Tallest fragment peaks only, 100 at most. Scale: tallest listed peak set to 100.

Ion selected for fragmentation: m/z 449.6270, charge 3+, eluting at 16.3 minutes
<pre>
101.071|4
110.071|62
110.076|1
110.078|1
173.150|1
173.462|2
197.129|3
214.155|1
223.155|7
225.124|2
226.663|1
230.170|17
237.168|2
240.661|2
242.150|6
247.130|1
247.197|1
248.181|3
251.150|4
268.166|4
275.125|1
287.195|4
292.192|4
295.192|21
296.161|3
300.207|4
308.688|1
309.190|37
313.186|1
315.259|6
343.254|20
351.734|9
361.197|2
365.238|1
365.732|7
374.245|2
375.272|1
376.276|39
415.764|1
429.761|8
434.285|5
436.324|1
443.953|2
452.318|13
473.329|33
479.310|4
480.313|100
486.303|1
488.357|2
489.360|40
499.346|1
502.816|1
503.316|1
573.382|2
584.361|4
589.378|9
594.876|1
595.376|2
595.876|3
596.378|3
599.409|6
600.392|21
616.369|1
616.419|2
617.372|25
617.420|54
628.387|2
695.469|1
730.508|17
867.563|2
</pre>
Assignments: 480.313 b2; 110.071 imm. H; 617.420 y3; 489.360 y2; 376.276 y1; 309.190 b3++; 617.372 b3; 600.392 y3-NH3; 343.254 b1; 230.170 intact tag; 730.508 y4; 452.318 a2; 589.378 a3; 429.761 b5++; 223.155 internal HI-CO; 365.732 b4++; 242.150 internal IQ; 599.409 y3-H2O; 315.259 a1; 434.285 y5++; 251.150 internal HI; 101.071 imm. Q; 443.953 precursor-NH3+++; 240.661 b2++; 867.563 y5; 247.130 internal HH-CO; 503.316 y6++ iso1; 502.816 y6++; 214.155 internal IQ-CO; 275.125 internal HH; 486.303 b6++
Sequence: (tmt)-LHHIQLK(tmt) [firm, 99%]
Modifications: a TMT 6/10/11-plex tag on the N-terminus and a TMT 6/10/11-plex tag on K7; Formula: C57[13C]8H109N15[15N]2O13; Mass error: -0.6 ppm; Share of listed intensity explained: 79%; Cleavages seen: 6 of 6; Precursor neutral mass: 1345.859 Da; Residues whose order the peaks leave open: none

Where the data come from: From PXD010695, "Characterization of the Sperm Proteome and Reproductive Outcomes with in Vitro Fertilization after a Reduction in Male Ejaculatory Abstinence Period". The origin of the sample is Homo sapiens. Proteolytic enzyme: trypsin. For these measurements the instrument was Orbitrap Fusion and fragmentation was done by HCD.